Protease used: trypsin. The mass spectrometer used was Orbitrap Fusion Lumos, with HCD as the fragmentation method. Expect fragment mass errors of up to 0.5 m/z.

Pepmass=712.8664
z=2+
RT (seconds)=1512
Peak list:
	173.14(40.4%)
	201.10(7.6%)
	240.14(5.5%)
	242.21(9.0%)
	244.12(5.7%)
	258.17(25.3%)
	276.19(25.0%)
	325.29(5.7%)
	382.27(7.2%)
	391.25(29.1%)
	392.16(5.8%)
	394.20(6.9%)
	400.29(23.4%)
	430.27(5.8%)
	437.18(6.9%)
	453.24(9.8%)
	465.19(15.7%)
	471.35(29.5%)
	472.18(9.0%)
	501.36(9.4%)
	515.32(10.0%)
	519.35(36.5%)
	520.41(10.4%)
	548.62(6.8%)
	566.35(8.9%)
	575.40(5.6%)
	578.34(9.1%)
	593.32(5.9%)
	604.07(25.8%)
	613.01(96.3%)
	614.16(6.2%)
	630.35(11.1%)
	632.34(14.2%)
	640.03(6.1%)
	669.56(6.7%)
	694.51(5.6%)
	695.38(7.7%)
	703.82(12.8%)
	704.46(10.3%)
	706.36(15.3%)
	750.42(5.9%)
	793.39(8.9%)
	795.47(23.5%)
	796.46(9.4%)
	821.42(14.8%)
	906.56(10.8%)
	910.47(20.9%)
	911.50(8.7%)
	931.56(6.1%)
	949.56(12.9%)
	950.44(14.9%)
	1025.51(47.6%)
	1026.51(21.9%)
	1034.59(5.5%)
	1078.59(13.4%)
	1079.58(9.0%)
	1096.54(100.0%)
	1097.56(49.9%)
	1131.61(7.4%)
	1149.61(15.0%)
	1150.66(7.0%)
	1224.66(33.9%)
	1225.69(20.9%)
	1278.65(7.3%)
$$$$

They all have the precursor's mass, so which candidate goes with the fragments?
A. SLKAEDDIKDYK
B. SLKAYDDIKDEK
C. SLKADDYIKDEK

Best fit: C

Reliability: confident, 99%
Peak identities: 173.14 = a2; 201.10 = b2; 258.17 = y2-H2O; 276.19 = y2; 382.27 = b4-H2O; 391.25 = y3; 392.16 = y3 13C; 400.29 = b4; 501.36 = y4-H2O; 515.32 = b5; 519.35 = y4; 520.41 = y4 13C; 575.40 = b10++; 613.01 = y10++; 630.35 = b6; 632.34 = y5; 640.03 = b11++; 669.56 = y11++; 703.82 = prec-H2O++; 793.39 = b7; 795.47 = y6; 796.46 = y6 13C; 906.56 = b8; 910.47 = y7; 911.50 = y7 13C; 1025.51 = y8; 1026.51 = y8 13C; 1034.59 = b9; 1078.59 = y9-H2O; 1079.58 = y9-H2O 13C; 1096.54 = y9; 1097.56 = y9 13C; 1131.61 = b10-H2O; 1149.61 = b10; 1150.66 = b10 13C; 1224.66 = y10; 1225.69 = y10 13C; 1278.65 = b11